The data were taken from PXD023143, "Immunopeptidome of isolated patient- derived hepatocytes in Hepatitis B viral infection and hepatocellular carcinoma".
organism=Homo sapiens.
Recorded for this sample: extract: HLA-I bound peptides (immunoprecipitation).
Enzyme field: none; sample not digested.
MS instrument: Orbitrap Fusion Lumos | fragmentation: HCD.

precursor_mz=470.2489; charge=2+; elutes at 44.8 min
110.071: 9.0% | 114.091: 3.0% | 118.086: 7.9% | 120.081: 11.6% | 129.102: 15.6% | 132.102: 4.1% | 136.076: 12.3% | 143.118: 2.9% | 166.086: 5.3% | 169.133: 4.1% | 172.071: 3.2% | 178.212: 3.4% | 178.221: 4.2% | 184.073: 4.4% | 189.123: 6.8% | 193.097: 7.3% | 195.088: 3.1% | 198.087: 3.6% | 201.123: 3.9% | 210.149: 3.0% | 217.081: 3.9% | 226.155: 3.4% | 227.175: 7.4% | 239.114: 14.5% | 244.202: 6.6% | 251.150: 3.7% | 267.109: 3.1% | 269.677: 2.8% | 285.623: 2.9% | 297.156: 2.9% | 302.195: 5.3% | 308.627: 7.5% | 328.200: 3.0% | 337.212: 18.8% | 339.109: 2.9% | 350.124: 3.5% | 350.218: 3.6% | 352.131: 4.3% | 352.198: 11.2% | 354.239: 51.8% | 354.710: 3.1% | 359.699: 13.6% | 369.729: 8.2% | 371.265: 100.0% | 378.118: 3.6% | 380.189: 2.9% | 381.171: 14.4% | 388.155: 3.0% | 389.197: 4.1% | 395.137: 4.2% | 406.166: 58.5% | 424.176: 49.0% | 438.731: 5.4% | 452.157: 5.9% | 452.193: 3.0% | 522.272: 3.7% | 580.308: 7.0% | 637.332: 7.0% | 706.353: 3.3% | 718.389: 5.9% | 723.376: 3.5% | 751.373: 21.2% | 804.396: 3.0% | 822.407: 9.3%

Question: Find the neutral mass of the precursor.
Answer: Subtract 1.00728 from the m/z and multiply the result by 2: 938.483 Da.

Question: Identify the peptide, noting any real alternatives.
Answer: THILDGNAV
Certainty: 99%

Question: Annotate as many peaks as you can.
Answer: b7+ at 751.373 | b2+ at 239.114 | b3+ at 352.198 | b8+ at 822.407 | immonium H at 110.071 | y1+ at 118.086 | b5+ at 580.308 | b6+ at 637.332 | y2+ at 189.123 | a7+ at 723.376 | b8-H2O+ at 804.396

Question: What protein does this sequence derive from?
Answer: Glucosamine-6-phosphate deaminase 1 (GNPDA1, P46926), residues 104 to 112.

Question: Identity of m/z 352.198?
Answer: You are looking at b3+ at m/z 352.198, which corresponds to the first 3 residues (THI), charge 1+.

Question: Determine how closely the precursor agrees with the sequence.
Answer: The calculated m/z is 470.2483, so the error is +1.2 ppm.

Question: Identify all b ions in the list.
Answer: b2, b3, b5, b6, b7 and b8.